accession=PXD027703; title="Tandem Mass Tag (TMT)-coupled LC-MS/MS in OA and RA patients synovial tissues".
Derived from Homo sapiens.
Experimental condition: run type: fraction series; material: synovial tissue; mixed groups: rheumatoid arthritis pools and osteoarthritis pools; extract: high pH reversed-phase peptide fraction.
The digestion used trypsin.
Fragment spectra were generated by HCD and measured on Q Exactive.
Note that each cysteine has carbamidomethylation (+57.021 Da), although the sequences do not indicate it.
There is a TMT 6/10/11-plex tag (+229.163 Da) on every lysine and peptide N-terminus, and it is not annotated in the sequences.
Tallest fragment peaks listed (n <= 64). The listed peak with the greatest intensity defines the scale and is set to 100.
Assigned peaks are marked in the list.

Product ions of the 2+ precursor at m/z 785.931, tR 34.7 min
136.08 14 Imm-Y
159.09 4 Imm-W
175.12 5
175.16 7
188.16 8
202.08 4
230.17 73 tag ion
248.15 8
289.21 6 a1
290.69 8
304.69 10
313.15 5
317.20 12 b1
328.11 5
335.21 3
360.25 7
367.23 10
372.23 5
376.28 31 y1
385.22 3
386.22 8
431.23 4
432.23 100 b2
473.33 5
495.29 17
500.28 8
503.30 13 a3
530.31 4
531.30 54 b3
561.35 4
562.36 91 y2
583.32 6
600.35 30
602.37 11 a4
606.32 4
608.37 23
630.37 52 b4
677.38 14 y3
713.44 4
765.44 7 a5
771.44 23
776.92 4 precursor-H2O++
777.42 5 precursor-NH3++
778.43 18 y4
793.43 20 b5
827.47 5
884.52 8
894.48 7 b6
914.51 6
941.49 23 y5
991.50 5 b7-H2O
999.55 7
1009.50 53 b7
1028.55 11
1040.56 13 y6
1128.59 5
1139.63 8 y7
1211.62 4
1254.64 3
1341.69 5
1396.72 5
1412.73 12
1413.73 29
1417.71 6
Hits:
1) SDVVYTDWK: near certain
Cleavages seen: 8 of 8 | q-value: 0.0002 | Taxon: Homo sapiens | Stretches of unproven order: none